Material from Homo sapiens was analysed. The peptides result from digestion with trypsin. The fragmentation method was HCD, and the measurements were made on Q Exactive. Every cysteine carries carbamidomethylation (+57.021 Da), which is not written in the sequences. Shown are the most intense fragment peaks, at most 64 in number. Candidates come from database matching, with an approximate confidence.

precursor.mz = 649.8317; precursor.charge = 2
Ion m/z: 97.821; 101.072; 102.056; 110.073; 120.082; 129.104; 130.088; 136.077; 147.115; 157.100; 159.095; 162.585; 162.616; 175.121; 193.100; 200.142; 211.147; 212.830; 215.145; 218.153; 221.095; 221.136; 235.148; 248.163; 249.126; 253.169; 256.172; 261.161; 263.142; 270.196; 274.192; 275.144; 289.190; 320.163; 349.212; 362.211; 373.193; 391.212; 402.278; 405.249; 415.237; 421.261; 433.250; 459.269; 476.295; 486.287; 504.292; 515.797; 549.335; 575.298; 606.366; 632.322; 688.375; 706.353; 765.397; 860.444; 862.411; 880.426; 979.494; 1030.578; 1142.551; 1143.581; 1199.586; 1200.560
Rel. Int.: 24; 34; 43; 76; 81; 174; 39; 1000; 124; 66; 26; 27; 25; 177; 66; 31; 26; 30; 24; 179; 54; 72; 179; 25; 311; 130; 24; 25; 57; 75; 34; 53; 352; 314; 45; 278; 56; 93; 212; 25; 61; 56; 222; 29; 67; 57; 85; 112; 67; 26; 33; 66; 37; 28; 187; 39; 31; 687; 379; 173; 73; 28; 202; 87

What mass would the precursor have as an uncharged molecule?
Result 1297.649 Da; calc: (m/z − 1.00728) × 2.

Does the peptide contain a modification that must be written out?
No modifications to list.

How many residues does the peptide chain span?
It contains 11 residues.

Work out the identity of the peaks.
175.121 y1 +R | 274.192 y2 +V | 421.261 y3 +F | 765.397 y6 +DTQ | 880.426 y7 +D | 979.494 y8 +V | 1142.551 y9 +Y | 1199.586 y10 +G | 157.100 b2 +VG | 320.163 b3 +Y | 862.411 y7-H2O | 129.104 a2 | 193.100 int(GY-CO) | 221.095 int(GY) | 235.148 int(YV-CO) | 263.142 int(YV) | 101.072 imm(Q) | 120.082 imm(F) | 136.077 imm(Y)

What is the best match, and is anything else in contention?
VGYVDDTQFVR (prob. 99%)